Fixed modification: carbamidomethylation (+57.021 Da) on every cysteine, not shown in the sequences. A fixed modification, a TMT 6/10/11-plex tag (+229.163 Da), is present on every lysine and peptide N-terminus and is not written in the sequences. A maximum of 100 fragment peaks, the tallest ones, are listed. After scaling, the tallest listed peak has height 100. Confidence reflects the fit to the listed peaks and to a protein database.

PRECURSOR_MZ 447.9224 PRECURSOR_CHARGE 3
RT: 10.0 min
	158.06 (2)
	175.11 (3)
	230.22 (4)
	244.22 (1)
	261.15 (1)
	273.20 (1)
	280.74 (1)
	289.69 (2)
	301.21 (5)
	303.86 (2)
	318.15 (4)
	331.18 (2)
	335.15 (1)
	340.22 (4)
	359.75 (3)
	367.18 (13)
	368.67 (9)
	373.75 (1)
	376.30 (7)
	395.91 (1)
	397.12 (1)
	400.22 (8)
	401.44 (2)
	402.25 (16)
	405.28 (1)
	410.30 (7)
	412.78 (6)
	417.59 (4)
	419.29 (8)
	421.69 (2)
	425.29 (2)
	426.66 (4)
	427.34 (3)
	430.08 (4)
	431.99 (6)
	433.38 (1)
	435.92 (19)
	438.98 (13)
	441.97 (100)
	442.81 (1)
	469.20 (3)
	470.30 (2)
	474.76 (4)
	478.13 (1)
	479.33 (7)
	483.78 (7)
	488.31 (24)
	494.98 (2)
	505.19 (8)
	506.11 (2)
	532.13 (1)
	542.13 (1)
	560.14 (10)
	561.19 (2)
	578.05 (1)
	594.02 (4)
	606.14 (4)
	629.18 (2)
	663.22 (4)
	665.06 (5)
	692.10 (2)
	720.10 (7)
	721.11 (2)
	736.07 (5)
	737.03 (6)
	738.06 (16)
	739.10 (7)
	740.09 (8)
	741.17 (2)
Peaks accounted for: 289.69 is b4^2+, 340.22 is b5^2+, 367.18 is b1, 368.67 is b6^2+, 376.30 is y1, 402.25 is y6-H2O^2+, 419.29 is b7^2+, 441.97 is parent-H2O^3+, 483.78 is b8^2+, 488.31 is y8^2+ or y2-NH3, 505.19 is y2, 506.11 is y2 isotope, 663.22 is y4
Proposed peptides:
1) HPGGTGTEK - almost certain
Modifications: only the fixed ones; Elemental formula: C52[13C]8H98N14[15N]2O18; Theoretical neutral mass: 1340.7454 Da; Explained intensity: 48%

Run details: This sample is of Mus musculus origin. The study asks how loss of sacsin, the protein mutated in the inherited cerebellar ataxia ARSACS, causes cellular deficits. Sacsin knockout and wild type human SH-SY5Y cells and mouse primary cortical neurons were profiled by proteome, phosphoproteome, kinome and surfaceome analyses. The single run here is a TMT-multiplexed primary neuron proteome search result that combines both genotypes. Enzyme: trypsin. Ions fragmented via CID. Low-resolution MS/MS; allow 0.5 m/z on fragment masses.